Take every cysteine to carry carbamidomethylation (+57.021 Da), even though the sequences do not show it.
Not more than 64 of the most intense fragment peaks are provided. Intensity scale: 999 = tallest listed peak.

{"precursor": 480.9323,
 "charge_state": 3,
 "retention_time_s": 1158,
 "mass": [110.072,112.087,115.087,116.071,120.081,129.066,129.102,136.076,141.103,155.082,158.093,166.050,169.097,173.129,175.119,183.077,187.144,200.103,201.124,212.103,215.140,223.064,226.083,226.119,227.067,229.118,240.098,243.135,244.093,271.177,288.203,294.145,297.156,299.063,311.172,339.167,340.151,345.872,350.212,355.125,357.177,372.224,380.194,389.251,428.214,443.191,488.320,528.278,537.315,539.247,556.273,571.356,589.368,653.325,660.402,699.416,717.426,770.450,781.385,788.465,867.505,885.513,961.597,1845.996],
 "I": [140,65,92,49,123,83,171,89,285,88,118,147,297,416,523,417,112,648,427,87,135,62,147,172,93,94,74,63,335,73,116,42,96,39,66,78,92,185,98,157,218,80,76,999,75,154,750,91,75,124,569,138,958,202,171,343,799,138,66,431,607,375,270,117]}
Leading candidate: AQQDLPAGATVTLR
Match confidence: secure, 99%
Alternatives: none
PTMs: none
Calculated mass: 1439.7732 Da
Precursor error: +1.3 ppm
Intensity explained: 81%
Cleavages seen: 11 of 13
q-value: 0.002
Taxon: Pseudomonas aeruginosa
Residues the ladder does not order: A1-Q2, Q3-D4
What each peak is:
175.119  y1
288.203  y2
389.251  y3
488.320  y4
589.368  y5
660.402  y6
717.426  y7
788.465  y8
885.513  y9
200.103  b2
443.191  b4
556.273  b5
653.325  b6
781.385  b8
158.093  y1-NH3
271.177  y2-NH3
372.224  y3-NH3
571.356  y5-H2O
699.416  y7-H2O
350.212  y7-H2O^2
770.450  y8-H2O
867.505  y9-H2O
183.077  b2-NH3
539.247  b5-NH3
528.278  a5
129.066  internal AG
141.103  internal PA-CO
169.097  internal PA
173.129  internal TV-CO
187.144  internal TL-CO
201.124  internal TV
215.140  internal TL
226.119  internal PAG
229.118  internal DL
244.093  internal QD
297.156  internal PAGA
357.177  internal QDL
112.087  R-NH3 immonium

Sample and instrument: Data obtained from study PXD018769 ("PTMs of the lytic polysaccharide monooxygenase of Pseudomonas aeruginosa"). Sample source (organism): Pseudomonas aeruginosa. The sample: material: purified CbpD protein. Proteolytic enzyme: trypsin. Instrument used: Q Exactive.